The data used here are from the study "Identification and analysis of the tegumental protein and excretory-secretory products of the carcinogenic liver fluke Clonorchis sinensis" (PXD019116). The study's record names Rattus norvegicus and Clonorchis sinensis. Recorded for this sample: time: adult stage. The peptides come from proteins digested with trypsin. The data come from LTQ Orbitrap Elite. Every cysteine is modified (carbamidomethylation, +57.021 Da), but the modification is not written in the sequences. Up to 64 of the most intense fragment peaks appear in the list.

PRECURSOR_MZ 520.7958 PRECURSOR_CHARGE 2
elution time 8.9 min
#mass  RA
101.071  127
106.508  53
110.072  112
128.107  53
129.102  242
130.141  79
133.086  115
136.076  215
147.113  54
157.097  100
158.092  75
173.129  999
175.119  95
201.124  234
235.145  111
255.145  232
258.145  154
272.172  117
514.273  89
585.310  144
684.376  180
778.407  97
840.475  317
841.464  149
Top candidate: TVGVVANQPR (prob. 0.99)
PTMs: none; Elemental formula: C44H77N15O14; Monoisotopic mass: 1039.5774 Da; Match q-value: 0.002; Precursor neutral mass: 1039.577 Da; Residues the ladder does not order: T1-V2, N7-Q8
Matched peaks:
175.119,y1
272.172,y2
514.273,y4
585.310,y5
684.376,y6
840.475,y8
201.124,b2
258.145,b3
158.092,y1-NH3
255.145,y2-NH3
173.129,a2
129.102,internal VG-CO
157.097,internal VG
101.071,imm(Q)